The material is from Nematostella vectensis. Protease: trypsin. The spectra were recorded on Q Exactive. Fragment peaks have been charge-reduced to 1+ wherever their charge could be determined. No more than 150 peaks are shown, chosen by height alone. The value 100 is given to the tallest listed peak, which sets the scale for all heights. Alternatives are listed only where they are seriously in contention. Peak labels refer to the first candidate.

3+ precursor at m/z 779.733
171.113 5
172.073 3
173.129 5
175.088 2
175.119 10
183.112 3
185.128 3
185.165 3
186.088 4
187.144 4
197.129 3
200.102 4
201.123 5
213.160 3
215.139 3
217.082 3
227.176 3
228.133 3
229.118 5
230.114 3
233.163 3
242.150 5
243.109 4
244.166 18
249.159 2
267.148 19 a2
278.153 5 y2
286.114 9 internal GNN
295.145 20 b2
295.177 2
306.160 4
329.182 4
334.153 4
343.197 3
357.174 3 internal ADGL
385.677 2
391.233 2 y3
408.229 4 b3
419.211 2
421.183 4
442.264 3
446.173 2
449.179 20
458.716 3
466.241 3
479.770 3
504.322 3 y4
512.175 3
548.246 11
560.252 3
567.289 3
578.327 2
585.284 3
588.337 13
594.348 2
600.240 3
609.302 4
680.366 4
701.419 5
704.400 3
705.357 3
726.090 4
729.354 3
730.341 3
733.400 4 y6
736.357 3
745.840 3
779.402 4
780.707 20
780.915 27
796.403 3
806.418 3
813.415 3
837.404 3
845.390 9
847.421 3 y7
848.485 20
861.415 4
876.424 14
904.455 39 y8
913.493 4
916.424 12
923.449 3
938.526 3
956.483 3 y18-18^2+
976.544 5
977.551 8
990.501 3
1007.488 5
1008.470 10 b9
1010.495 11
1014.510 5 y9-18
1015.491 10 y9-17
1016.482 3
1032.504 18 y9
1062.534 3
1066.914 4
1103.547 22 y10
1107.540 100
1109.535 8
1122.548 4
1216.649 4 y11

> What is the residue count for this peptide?
It has 21 residues.

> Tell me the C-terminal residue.
Residue: lysine (K).

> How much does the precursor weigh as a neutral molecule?
A neutral mass of 2336.177 Da follows from (m/z − 1.00728) × 3.

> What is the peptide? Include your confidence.
FFILDEADGLLAQGNNDLIMK [almost certain, 99%]

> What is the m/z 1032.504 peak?
The peak at m/z 1032.504 is y9: the last 9 residues (QGNNDLIMK), charge 1+.

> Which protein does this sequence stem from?
ATP-dependent RNA helicase (NEMVEDRAFT_v1g199320, A7RMK9), residues 380 to 400.